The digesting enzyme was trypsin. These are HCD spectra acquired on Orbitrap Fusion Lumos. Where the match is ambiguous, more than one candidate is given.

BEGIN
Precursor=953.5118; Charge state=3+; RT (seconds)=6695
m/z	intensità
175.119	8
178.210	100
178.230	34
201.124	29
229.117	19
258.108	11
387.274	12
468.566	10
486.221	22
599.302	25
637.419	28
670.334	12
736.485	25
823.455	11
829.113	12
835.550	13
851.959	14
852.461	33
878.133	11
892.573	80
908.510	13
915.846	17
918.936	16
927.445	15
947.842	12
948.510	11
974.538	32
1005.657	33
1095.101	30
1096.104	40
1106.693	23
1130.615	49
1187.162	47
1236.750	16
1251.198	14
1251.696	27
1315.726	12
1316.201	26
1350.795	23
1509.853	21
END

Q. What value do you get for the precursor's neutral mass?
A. It comes to 2857.514 Da, via (m/z − 1.00728) × 3.

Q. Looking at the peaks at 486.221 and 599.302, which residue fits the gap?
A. Between the peaks lies a gap of 113.081, matching leucine or isoleucine (L/I), for which the residue mass is 113.084.

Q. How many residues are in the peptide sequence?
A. The peptide has 25 residues.

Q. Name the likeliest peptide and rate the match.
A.
1) DLEQLAK[GG]MLGHSADETIGVVHLVLR (confidence 99%)

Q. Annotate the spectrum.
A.
175.119 y1
387.274 y3
637.419 y5
736.485 y6
835.550 y7
892.573 y8
1005.657 y9
1106.693 y10
1350.795 y12
823.455 y15^2
851.959 y16^2
908.510 y17^2
1095.101 y19^2
1130.615 y20^2
1187.162 y21^2
1251.198 y22^2
1315.726 y23^2
229.117 b2
486.221 b4
599.302 b5
670.334 b6
927.445 b16^2
918.936 b16-NH3^2
201.124 a2
947.842 p-NH3^3
258.108 internal EQ
1251.696 y22^2 isotope

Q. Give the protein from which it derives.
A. E3 ubiquitin-protein ligase RNF213 (RNF213, Q63HN8), residues 4623 to 4647.

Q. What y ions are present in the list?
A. y1, y3, y5, y6, y7, y8, y9, y10, y12, y15, y16, y17, y19, y20, y21, y22 and y23.